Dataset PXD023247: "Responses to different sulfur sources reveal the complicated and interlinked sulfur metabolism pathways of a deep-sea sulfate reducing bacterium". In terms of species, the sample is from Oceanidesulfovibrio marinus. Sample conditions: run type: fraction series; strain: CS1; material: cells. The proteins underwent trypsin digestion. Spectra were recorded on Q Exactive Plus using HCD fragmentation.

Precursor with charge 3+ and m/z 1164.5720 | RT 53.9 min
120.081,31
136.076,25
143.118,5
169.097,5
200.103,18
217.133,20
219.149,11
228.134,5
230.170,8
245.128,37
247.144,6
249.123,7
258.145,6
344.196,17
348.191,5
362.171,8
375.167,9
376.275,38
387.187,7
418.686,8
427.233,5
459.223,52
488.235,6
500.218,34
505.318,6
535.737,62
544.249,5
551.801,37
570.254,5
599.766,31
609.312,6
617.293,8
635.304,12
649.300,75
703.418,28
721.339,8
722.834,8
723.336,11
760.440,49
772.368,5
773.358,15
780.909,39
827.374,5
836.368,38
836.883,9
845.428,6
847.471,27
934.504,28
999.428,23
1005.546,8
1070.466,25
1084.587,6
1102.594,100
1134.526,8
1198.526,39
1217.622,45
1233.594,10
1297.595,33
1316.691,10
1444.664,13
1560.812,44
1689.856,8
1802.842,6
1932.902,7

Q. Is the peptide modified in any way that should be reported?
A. Yes. Modification(s): a TMT 6/10/11-plex tag on the N-terminus, oxidation on M1 and a TMT 6/10/11-plex tag on K28.

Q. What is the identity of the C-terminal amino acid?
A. Lysine, i.e. K.

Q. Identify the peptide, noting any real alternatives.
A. (+229.16)-M(+15.99)SQEDYAQVFTSGIEPFVDPASSGPTEK(+229.16)
Assignment confidence: very strong

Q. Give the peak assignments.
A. 376.275 is y1 +K(+229.16) | 505.318 is y2 +E | 703.418 is y4 +PT | 760.440 is y5 +G | 847.471 is y6 +S | 934.504 is y7 +S | 1005.546 is y8 +A | 1102.594 is y9 +P | 551.801 is y9++ | 1217.622 is y10 +D | 609.312 is y10++ | 1316.691 is y11 +V | 1560.812 is y13 +PF | 780.909 is y13++ | 1689.856 is y14 +E | 845.428 is y14++ | 721.339 is b4 | 836.368 is b5 +D | 999.428 is b6 +Y | 1070.466 is b7 +A | 1198.526 is b8 +Q | 1297.595 is b9 +V | 1444.664 is b10 +F | 1802.842 is b14 | 1084.587 is y9-H2O | 772.368 is b5-CH4SO | 1134.526 is b8-CH4SO | 1233.594 is b9-CH4SO | 169.097 is PA internal | 200.103 is AQ internal | 217.133 is PF-CO internal | 219.149 is VF-CO internal | 228.134 is QV internal | 245.128 is PF internal | 247.144 is VF internal | 249.123 is FT internal | 258.145 is SGI internal | 344.196 is PFV internal | 348.191 is VFT internal | 362.171 is FVD internal | 387.187 is SGIE internal | 459.223 is PFVD internal | 120.081 is immonium F | 136.076 is immonium Y | 230.170 is intact tag

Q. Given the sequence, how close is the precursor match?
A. Referenced to the computed m/z of 1164.5691, the error is +2.5 ppm.

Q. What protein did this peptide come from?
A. VOC domain-containing protein (E8L03_17185, A0ABX6NIS8), residues 244 to 271 (not unique: other genes encoding it, 1).

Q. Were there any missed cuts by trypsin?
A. None were missed.